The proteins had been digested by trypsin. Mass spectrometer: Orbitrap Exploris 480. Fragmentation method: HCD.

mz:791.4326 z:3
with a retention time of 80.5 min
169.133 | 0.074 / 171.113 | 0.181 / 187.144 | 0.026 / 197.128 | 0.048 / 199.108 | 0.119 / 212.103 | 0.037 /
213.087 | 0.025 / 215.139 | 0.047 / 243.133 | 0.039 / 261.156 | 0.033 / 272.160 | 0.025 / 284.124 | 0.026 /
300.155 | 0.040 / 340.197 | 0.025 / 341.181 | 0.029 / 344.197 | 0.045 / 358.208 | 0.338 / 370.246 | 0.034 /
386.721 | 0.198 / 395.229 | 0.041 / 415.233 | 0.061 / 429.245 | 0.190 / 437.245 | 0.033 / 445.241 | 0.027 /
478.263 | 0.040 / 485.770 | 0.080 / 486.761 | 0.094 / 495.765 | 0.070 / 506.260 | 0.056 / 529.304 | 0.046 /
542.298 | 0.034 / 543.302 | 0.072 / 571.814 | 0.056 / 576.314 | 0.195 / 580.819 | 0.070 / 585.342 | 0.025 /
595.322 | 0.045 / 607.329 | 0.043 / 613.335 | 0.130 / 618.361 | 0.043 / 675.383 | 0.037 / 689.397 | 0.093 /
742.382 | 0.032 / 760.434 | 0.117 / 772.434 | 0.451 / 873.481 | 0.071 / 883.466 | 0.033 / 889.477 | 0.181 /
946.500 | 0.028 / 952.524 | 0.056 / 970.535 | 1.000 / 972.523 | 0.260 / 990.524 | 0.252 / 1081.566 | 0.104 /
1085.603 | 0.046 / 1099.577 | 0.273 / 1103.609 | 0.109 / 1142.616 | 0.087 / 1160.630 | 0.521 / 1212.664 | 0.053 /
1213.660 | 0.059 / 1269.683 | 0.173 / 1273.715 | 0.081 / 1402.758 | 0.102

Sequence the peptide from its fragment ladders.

Neutral precursor mass: 2371.276 Da, from m/z 791.4326 at charge 3+.

y ions in order from the C-terminus, measured from water plus a proton (19.018):
y2 261.156: +242.138 = a gap that fits E + L/I, or K + N (order open)
y3 358.208: +97.052 = P
y4 429.245: +71.037 = A
y5 576.314: +147.069 = F
y6 675.383: +99.069 = V
y7 772.434: +97.051 = P
y8 873.481: +101.047 = T
y9 970.535: +97.054 = P
y10 1099.577: +129.042 = E
y11 1212.664: +113.087 = L/I
y12 1269.683: +57.019 = G
From the last y ion to the whole peptide (MH+): 1102.60 = an open gap

The b series goes from the N-terminus, and its starting value is a proton (1.007):
b(n) 370.246: +369.239 = an open gap
b(n) 618.361: +248.115 = a gap that fits F + T (order open)
b(n) 689.397: +71.036 = A
b(n) 760.434: +71.037 = A
b(n) 889.477: +129.043 = E
b(n) 990.524: +101.047 = T
b(n) 1103.609: +113.085 = L/I
b(n) 1160.630: +57.021 = G
b(n) 1273.715: +113.085 = L/I
b(n) 1402.758: +129.043 = E

Together the steps give <369.239><248.115>AAETLGLEPTPVFAP<242.138>, with each open stretch written as its mass. Mass does not tell L from I, so L stands for either.

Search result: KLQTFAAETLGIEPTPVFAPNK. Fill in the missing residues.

Gap 369.239 -> KLQ (369.238)
Gap 248.115 -> TF (248.116)
Gap 242.138 -> NK (242.138)
The whole peptide comes to 2371.279 Da, against 2371.276 measured.

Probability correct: 0.99
Explained peaks: 169.133 int. PV-CO | 171.113 int. LG | 187.144 int. TL-CO | 197.128 int. PV | 199.108 int. PT | 212.103 int. PN | 215.139 int. TL | 243.133 int. IE | 261.156 y(2) | 272.160 int. TLG | 300.155 int. GIE | 340.197 y(3)-H2O | 341.181 y(3)-NH3 | 344.197 int. PVF | 358.208 y(3) | 370.246 b(3) | 386.721 y(7)^2 | 395.229 int. PTPV | 415.233 int. PVFA | 429.245 y(4) | 437.245 y(8)^2 | 445.241 b(8)^2 | 485.770 y(9)^2 | 486.761 b(9)-H2O^2 | 495.765 b(9)^2 | 542.298 int. PTPVF | 543.302 b(10)-H2O^2 | 571.814 b(11)-H2O^2 | 576.314 y(5) | 580.819 b(11)^2 | 613.335 int. PTPVFA | 618.361 b(5) | 675.383 y(6) | 689.397 b(6) | 760.434 b(7) | 772.434 y(7) | 873.481 y(8) | 889.477 b(8) | 952.524 y(9)-H2O | 970.535 y(9) | 972.523 b(18)^2 | 990.524 b(9) | 1081.566 y(10)-H2O | 1085.603 b(10)-H2O | 1099.577 y(10) | 1103.609 b(10) | 1142.616 b(11)-H2O | 1160.630 b(11) | 1212.664 y(11) | 1213.660 y(11) isotope | 1269.683 y(12) | 1273.715 b(12) | 1402.758 b(13)